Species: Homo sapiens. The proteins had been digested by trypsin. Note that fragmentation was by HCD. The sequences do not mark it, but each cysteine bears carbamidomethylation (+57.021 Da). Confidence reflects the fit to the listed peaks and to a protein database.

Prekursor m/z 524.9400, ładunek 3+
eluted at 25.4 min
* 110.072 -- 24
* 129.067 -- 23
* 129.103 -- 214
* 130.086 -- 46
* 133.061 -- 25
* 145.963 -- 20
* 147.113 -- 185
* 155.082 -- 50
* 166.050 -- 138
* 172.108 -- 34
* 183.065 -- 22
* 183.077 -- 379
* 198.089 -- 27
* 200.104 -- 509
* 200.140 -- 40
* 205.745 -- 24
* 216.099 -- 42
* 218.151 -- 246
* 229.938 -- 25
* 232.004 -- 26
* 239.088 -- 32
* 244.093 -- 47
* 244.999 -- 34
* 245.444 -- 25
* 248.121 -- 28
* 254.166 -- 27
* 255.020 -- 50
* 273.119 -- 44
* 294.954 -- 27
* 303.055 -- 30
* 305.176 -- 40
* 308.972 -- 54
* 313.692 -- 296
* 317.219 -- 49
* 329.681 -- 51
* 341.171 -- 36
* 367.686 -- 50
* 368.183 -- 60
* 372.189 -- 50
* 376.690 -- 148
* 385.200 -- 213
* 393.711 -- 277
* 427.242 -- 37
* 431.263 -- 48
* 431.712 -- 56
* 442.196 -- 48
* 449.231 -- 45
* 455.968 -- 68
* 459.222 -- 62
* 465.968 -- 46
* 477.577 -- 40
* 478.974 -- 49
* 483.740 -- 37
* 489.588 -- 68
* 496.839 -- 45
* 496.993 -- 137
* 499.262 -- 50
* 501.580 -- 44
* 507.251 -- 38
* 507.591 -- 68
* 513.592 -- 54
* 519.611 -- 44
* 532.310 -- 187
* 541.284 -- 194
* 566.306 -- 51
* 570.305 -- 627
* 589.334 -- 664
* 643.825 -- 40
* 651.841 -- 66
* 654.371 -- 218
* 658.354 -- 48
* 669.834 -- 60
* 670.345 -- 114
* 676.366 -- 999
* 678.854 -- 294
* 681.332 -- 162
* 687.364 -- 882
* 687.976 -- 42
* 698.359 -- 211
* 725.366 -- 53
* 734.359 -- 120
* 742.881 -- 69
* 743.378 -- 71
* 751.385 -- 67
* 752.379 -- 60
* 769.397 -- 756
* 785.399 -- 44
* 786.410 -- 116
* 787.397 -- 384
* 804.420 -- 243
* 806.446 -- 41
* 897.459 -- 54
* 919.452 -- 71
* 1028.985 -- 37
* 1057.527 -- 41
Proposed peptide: AQARNLDQSGTNVAK
Chance of being right: 99%
Modified residues: none
Monoisotopic mass: 1571.8016 Da
Precursor mass error: -2.2 ppm
Matched intensity: 70%
Protein match: Apolipoprotein L2 (APOL2, Q9BQE5)
Protein's organism: Homo sapiens
Order not shown by the fragments: none
Fragment matches: 676.366 y7; 687.364 y13(2+); 769.397 b7; 589.334 y6; 200.104 b2; 787.397 y8-17; 183.077 b2-17; 678.854 y13-17(2+); 393.711 y8-18(2+); 218.151 y2; 804.420 y8; 654.371 b6; 129.103 y1-18; 385.200 b7(2+); 541.284 b5; 532.310 y5; 147.113 y1; 376.690 b7-17(2+); 786.410 y8-18; 743.378 y14-17(2+) M+1; 919.452 y9; 742.881 y14-17(2+); 751.385 y14(2+); 651.841 y12(2+); 752.379 b7-17; 669.834 b13-17(2+); 897.459 b8; 329.681 y7-18(2+); 499.262 RNLD internal; 372.189 GTNV internal; 317.219 y3; 658.354 y7-18; 431.263 y4; 244.093 DQ internal; 130.086 y1-17; 449.231 b8(2+); 273.119 QSG internal; 216.099 QS internal; 200.140 y2-18; 483.740 b9-18(2+); 427.242 b4; 172.108 a2; 198.089 QS-18 internal